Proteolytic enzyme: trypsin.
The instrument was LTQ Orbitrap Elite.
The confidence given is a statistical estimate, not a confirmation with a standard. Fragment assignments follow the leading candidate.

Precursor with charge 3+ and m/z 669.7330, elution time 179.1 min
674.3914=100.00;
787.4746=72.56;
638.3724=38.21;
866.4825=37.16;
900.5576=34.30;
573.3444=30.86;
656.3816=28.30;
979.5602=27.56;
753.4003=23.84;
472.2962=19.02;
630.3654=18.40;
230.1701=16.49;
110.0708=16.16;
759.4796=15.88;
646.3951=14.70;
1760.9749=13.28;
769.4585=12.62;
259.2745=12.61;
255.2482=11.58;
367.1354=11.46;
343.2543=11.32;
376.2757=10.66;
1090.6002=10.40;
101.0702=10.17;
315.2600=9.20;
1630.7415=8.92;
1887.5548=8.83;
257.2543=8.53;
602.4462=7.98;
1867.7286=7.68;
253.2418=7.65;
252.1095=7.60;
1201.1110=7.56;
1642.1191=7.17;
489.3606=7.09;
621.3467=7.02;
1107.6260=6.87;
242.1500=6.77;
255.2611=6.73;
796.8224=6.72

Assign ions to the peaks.
638.3724 → y5
753.4003 → y6
866.4825 → y7
979.5602 → y8
1107.6260 → y9
343.2543 → b1
472.2962 → b2
573.3444 → b3
674.3914 → b4
787.4746 → b5
900.5576 → b6
621.3467 → y5-NH3
1090.6002 → y9-NH3
656.3816 → b4-H2O
769.4585 → b5-H2O
315.2600 → a1
646.3951 → a4
759.4796 → a5
242.1500 → internal LQ
252.1095 → internal NH
367.1354 → internal DNH
101.0702 → imm. Q
110.0708 → imm. H
230.1701 → cleaved tag

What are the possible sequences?
[TMT6plex]-IETTLLQIIDNHVIR [confident, 99%]